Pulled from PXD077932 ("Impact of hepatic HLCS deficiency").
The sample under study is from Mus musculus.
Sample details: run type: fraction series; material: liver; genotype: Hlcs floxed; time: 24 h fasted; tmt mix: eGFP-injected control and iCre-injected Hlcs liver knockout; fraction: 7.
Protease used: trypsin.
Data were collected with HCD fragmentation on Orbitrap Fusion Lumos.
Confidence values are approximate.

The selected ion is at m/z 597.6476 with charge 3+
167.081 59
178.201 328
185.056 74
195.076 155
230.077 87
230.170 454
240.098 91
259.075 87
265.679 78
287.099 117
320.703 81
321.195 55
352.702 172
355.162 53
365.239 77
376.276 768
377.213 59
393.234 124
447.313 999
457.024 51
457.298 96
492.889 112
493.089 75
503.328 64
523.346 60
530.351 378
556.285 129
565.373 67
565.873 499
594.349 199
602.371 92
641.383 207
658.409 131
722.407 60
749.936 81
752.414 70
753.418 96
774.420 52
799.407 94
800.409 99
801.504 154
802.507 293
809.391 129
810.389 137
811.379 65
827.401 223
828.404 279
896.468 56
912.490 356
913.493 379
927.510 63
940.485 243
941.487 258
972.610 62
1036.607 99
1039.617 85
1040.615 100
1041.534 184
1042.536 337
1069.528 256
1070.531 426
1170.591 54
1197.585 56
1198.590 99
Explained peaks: y1 +K(+229.16) (376.28); y2 +A (447.31); y3 +M(+15.99) (594.35); y4 +Q (722.41); b2 +DN (230.08); b3 +G (287.10); b5 +IR (556.29); b8 +PSS (827.40); b9 +L (940.49); b10 +E (1069.53); b11 +Q (1197.59); y3-CH4SO (530.35); y4-CH4SO (658.41); b8-H2O (809.39); a8 (799.41); a9 (912.49); a10 (1041.53); tag ion (230.17); a9 isotope (913.49); b9 isotope (941.49)
Interpretation: DNGIRPSSLEQM(+15.99)AK(+229.16) (99%)
Modifications: oxidation on M12 and a TMT 6/10/11-plex tag on K14 | Precursor error: +0.8 ppm | Bond coverage: 9 of 13 | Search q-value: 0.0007 | Neutral mass: 1789.921 Da | Order taken from the database: D1-N2, I4-R5, P6-S8